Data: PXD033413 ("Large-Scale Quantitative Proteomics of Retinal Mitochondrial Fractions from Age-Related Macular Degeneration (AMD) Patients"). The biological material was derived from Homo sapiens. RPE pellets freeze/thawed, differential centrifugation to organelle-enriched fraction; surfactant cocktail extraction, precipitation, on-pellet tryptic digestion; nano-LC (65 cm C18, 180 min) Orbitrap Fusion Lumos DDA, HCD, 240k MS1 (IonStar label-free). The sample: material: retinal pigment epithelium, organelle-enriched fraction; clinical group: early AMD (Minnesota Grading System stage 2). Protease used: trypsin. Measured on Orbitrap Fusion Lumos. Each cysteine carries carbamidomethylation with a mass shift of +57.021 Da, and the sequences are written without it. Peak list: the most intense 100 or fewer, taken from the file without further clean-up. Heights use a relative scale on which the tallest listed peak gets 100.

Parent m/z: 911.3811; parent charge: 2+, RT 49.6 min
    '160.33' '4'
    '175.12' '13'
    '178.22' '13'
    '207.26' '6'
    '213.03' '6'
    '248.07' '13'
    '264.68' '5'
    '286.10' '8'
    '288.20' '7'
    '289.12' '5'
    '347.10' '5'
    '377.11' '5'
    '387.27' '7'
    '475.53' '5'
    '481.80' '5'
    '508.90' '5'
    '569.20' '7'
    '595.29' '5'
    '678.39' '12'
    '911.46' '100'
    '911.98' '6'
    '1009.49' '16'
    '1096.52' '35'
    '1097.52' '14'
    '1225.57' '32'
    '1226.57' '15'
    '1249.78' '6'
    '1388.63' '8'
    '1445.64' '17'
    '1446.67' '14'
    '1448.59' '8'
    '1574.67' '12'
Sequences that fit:
- SCEGYESSEDQYVLR (confidence 99%)
Modifications: only the fixed ones
Monoisotopic mass: 1820.7523 Da
Matched intensity: 51%
Bond coverage: 10 of 14
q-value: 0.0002
From protein: Store-operated calcium entry-associated regulatory factor (SARAF, Q96BY9)
Location: 113-127
Species: Homo sapiens
Cleavage: one end was not made by the enzyme
Order taken from the database: S1-C2, S8-D10, Q11-Y12
Ions assigned: 175.12 is y1+ +R, 288.20 is y2+ +L, 387.27 is y3+ +V, 678.39 is y5+ +QY, 1009.49 is y8+ +SED, 1096.52 is y9+ +S, 1225.57 is y10+ +E, 1388.63 is y11+ +Y, 1445.64 is y12+ +G, 1574.67 is y13+ +E, 248.07 is b2+ +SC, 377.11 is b3+ +E, 347.10 is int(CEG), 1097.52 is y9+ 13C, 1226.57 is y10+ 13C